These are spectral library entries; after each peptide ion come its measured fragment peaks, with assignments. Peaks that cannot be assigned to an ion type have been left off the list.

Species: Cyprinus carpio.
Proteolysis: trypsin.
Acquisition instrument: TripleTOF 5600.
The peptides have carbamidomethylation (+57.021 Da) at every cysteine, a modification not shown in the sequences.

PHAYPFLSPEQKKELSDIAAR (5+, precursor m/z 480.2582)
- 110.071 -> 22 "imm(H)"
- 120.082 -> 100 "imm(F)"
- 136.074 -> 15 "imm(Y)"
- 173.127 -> 15 "internal-LS-CO"
- 175.117 -> 54 "y1"
- 201.124 -> 31 "internal-LS"
- 235.120 -> 99 "b2"
- 306.148 -> 31 "b3"
- 317.192 -> 60 "y3"
- 430.276 -> 43 "y4"
- 469.214 -> 93 "b4"
- 524.613 -> 22 "y14(3+)"
- 632.337 -> 46 "y6"
- 742.901 -> 45 "y13(2+)"
- 745.411 -> 31 "y7"
- 874.449 -> 35 "y8"
- 913.439 -> 15 "b8"
- 916.496 -> 15 "y16(2+)"
- 1002.566 -> 76 "y9"
Certainty: 99%

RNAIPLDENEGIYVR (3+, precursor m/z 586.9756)
- 136.075 -> 5 "imm(Y)"
- 175.117 -> 11 "y1"
- 228.136 -> 10 "b4(2+)"
- 314.188 -> 20 "a3"
- 342.185 -> 11 "b3"
- 437.259 -> 26 "y3"
- 455.274 -> 100 "b4"
- 607.359 -> 52 "y5"
- 698.302 -> 13 "internal-PLDENE"
- 780.446 -> 29 "b7"
- 850.458 -> 13 "y7"
- 909.483 -> 18 "b8"
- 979.503 -> 10 "y8"
- 1094.516 -> 15 "y9"
- 1192.578 -> 16 "b11-NH3"
- 1209.591 -> 18 "b11"
Certainty: 99%

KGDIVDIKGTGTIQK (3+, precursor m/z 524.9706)
- 129.102 -> 74 "y1-H2O"
- 130.085 -> 5 "y1-NH3"
- 169.096 -> 3 "b2-NH3"
- 257.163 -> 13 "y2-H2O"
- 258.144 -> 18 "y2-NH3"
- 275.174 -> 8 "y2"
- 284.128 -> 5 "b3-NH3"
- 286.138 -> 8 "internal-GDI"
- 301.146 -> 7 "b3"
- 386.242 -> 9 "a4"
- 414.237 -> 10 "b4"
- 416.753 -> 13 "y8(2+)"
- 464.289 -> 6 "y9-H2O(2+)"
- 473.288 -> 25 "y9(2+)"
- 496.272 -> 8 "b5-NH3"
- 513.300 -> 9 "b5"
- 519.297 -> 5 "p-NH3(3+)"
- 546.334 -> 10 "y5"
- 584.324 -> 10 "b12-H2O(2+)"
- 611.305 -> 24 "b6-NH3"
- 628.330 -> 82 "b6"
- 647.376 -> 10 "y6"
- 686.381 -> 13 "y7-H2O"
- 704.392 -> 100 "y7"
- 714.399 -> 5 "y14-NH3(2+)"
- 722.912 -> 14 "y14(2+)"
- 741.410 -> 21 "b7"
- 814.476 -> 5 "y8-H2O"
- 832.480 -> 23 "y8"
- 869.521 -> 5 "b8"
- 945.575 -> 5 "y9"
- 1060.596 -> 5 "y10"
Certainty: 99%

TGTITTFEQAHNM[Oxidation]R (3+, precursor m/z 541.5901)
- 120.079 -> 31 "imm(F)"
- 159.075 -> 46 "b2"
- 175.119 -> 22 "y1"
- 242.117 -> 61 "b3-H2O"
- 260.122 -> 78 "b3"
- 436.199 -> 22 "y3"
- 451.205 -> 22 "y7(2+)"
- 456.247 -> 22 "b5-H2O"
- 509.256 -> 38 "y4-CH4SO"
- 573.267 -> 30 "y4"
- 575.269 -> 69 "y9(2+)"
- 593.789 -> 38 "y10-CH4SO(2+)"
- 625.784 -> 100 "y10(2+)"
- 644.281 -> 39 "y5"
- 682.338 -> 61 "y11(2+)"
- 708.356 -> 92 "y6-CH4SO"
- 761.362 -> 22 "y13(2+)"
- 772.361 -> 69 "y6"
- 837.398 -> 25 "y7-CH4SO"
- 1048.461 -> 62 "y8"
- 1149.529 -> 15 "y9"
- 1250.571 -> 7 "y10"
Certainty: 99%

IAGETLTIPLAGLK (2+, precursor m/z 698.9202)
- 129.100 -> 17 "y1-H2O"
- 130.087 -> 28 "y1-NH3"
- 242.148 -> 28 "b3"
- 258.105 -> 18 "internal-AGE"
- 371.190 -> 14 "b4"
- 388.251 -> 11 "y4"
- 454.226 -> 18 "b5-H2O"
- 598.396 -> 100 "y6"
- 711.465 -> 25 "y7"
- 812.525 -> 52 "y8"
- 925.602 -> 28 "y9"
- 1026.656 -> 28 "y10"
- 1212.719 -> 35 "y12"
- 1283.755 -> 14 "y13"
Certainty: 99%